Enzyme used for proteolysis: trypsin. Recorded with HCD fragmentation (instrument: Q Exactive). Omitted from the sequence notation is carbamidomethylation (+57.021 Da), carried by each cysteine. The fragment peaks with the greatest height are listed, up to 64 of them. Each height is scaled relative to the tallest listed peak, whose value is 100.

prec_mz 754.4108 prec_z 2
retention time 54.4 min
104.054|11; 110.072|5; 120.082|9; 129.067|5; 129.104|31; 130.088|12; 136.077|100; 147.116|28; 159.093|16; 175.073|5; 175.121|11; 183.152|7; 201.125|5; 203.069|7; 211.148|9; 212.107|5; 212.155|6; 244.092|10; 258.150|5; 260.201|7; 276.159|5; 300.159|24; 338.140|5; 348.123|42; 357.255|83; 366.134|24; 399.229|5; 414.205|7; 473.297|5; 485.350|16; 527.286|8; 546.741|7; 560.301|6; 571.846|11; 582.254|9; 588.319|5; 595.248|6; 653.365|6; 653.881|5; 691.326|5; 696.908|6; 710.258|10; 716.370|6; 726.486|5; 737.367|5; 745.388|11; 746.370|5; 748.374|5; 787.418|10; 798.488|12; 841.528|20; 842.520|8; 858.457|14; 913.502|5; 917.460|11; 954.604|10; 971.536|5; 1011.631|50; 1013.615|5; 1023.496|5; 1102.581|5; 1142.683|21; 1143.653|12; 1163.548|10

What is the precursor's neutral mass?
The m/z less the proton mass (1.00728), all multiplied by 2, is 1506.807 Da.

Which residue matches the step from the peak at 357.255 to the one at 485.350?
Peak-to-peak difference 128.095; matches lysine (K), residue mass 128.095.

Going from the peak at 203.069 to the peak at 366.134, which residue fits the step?
Measured gap 163.065 versus residue mass 163.063: a match to tyrosine (Y).

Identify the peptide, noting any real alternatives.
{"DSYMGLDQIKPLK": 0.90}

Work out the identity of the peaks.
104.054  immonium M
129.104  y1-H2O+
130.088  y1-NH3+
136.077  immonium Y
147.116  y1+
175.073  a2+
183.152  internal-PL-CO
203.069  b2+
211.148  internal-PL
260.201  y2+
338.140  a3+
348.123  b3-H2O+
357.255  y3+
366.134  b3+
414.205  internal-GLDQ
485.350  y4+
571.846  y10++
653.365  y11++
726.486  y6+
745.388  p-H2O++
841.528  y7+
954.604  y8+
1011.631  y9+
1142.683  y10+

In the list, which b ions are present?
b2 and b3.

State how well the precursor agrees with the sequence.
By calculation the m/z is 754.3949, which means an error of +21.1 ppm.